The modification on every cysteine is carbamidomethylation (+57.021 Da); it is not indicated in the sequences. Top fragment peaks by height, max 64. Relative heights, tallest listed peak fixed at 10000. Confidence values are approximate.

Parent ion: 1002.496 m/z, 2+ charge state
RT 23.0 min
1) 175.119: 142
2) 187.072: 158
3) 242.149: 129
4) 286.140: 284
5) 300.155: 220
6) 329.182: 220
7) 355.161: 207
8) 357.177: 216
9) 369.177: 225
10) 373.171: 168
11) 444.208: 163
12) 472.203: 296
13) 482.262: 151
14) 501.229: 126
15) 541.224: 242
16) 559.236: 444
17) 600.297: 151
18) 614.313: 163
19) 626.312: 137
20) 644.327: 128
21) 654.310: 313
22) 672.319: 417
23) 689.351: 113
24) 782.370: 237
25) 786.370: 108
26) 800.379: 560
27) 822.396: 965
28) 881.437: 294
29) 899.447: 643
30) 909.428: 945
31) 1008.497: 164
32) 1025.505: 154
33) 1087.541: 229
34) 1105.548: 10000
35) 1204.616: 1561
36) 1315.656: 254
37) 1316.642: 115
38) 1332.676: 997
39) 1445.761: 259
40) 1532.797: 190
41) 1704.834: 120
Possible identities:
* DALGDSLQVPVSPSSTTSSR	99%
PTMs: none
Theoretical neutral mass: 2002.9807 Da
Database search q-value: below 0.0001
Source protein: PALM2-AKAP2 fusion protein (PALM2AKAP2, Q9Y2D5)
Residues: 372-391
Taxon: Homo sapiens
Fragment annotation: y1 (175.119), y8 (822.396), y9 (909.428), y10 (1008.497), y11 (1105.548), y12 (1204.616), y13 (1332.676), y14 (1445.761), y15 (1532.797), y17 (1704.834), b2 (187.072), b3 (300.155), b4 (357.177), b5 (472.203), b6 (559.236), b7 (672.319), b8 (800.379), b9 (899.447), y11-H2O (1087.541), y13-NH3 (1315.656), b6-H2O (541.224), b7-H2O (654.310), b8-H2O (782.370), b9-H2O (881.437), a4 (329.182), a5 (444.208), a7 (644.327), internal LQ (242.149), internal LGD (286.140), internal LGDS (373.171)

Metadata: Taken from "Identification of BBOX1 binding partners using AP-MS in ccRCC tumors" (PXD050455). Organism: Homo sapiens. The sample: material: cell-derived xenograft tumor; extract: HA-agarose immunoprecipitate, tryptic digest. Proteolysis was carried out with trypsin. Spectra were acquired by HCD fragmentation; the instrument was Q Exactive HF.